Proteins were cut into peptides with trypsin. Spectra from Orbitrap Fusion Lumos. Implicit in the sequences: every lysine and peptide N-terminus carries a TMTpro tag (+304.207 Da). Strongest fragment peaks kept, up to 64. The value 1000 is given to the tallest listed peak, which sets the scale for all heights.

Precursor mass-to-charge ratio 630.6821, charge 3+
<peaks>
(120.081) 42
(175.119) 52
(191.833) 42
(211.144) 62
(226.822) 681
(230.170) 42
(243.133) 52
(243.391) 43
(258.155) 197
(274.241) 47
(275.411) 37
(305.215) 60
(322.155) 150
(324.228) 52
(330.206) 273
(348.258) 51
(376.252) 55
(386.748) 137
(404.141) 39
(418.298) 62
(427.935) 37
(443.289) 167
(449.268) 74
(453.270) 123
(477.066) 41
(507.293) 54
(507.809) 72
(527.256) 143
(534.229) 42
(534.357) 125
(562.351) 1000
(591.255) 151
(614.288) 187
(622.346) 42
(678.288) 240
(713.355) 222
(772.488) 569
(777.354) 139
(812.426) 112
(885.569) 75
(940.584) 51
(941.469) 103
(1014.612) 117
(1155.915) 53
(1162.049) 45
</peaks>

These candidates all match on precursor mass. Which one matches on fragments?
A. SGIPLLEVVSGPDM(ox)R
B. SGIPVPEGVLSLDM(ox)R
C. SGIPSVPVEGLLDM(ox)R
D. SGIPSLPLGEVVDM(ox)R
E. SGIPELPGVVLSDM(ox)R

The peptide is SGIPLLEVVSGPDM(ox)R (A). b and y ions matched to peaks: 11 for A, 4 for B, 4 for C, 4 for D and 4 for E.

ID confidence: 0.99
Identified fragments: 175.119 is y1 | 211.144 is internal-IP | 243.133 is internal-LE | 258.155 is y2-64 | 305.215 is cleaved tag | 322.155 is y2 | 324.228 is internal-IPL | 449.268 is b2 | 453.270 is internal-PLLE | 527.256 is y5-64 | 534.229 is y4 | 534.357 is a3 | 562.351 is b3 | 591.255 is y5 | 614.288 is y6-64 | 678.288 is y6 | 713.355 is y7-64 | 772.488 is b5 | 777.354 is y7 | 812.426 is y8-64 | 885.569 is b6 | 941.469 is y9-64 | 1014.612 is b7